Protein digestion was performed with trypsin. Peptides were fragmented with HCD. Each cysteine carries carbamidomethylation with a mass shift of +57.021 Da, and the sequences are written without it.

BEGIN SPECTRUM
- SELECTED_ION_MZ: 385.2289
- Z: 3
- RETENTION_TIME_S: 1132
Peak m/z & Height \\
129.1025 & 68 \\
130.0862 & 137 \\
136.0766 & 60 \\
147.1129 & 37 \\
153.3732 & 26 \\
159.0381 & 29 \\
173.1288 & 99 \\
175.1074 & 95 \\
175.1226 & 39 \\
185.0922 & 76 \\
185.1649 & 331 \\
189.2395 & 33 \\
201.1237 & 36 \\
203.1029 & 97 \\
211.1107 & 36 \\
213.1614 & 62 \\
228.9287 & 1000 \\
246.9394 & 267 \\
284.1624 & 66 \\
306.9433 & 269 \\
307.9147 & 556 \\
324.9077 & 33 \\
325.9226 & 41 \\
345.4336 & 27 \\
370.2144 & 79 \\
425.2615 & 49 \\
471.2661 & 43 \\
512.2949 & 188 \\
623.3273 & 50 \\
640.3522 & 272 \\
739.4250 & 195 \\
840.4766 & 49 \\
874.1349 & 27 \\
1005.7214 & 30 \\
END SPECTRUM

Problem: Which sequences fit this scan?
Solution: LVTTVQSHIR - high

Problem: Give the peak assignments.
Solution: a2 (185.16) | y5 (640.35) | y6 (739.43) | y4 (512.29) | y6^2 (370.21) | b2 (213.16) | y5-17 (623.33) | y7 (840.48) | y3 (425.26) | y8^2 (471.27)

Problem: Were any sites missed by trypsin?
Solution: Missed cleavages: none.

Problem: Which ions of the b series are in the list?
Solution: b2.